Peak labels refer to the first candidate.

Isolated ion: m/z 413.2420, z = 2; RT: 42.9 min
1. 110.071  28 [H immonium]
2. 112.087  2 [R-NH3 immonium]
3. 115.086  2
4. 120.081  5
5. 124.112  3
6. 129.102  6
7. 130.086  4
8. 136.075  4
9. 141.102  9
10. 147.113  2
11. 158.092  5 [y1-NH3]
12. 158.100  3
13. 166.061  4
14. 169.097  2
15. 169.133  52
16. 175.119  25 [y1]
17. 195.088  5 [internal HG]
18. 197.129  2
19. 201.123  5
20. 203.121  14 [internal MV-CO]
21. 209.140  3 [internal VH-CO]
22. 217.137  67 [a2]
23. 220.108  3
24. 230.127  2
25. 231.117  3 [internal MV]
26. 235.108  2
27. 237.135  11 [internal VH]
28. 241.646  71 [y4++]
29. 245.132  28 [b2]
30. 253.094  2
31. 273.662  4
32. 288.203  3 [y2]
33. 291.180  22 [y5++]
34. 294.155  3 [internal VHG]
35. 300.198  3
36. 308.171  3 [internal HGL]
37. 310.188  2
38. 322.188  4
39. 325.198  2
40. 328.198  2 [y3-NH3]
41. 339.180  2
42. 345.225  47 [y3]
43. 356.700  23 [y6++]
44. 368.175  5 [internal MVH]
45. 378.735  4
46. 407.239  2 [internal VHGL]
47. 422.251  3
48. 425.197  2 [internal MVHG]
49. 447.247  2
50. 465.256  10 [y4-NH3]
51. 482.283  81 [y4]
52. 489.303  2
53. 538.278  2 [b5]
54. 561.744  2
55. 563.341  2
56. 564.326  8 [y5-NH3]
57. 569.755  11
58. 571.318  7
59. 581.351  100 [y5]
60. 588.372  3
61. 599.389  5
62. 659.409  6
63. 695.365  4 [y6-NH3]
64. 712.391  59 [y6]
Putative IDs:
* IMVHGLR: 0.99
PTMs: none; Formula: C36H64N12O8S; Monoisotopic mass: 824.4691 Da; Intensity explained: 78%; Protein: Aminotransferase (GQ588_09335, A0A857DJZ7); Position in protein: 299-305; Protein's organism: Dehalobacter restrictus; Order not fixed by the main ion series: none

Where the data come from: Species of origin: Dehalobacter restrictus. Enzyme: trypsin. These are HCD spectra acquired on Orbitrap Exploris 480.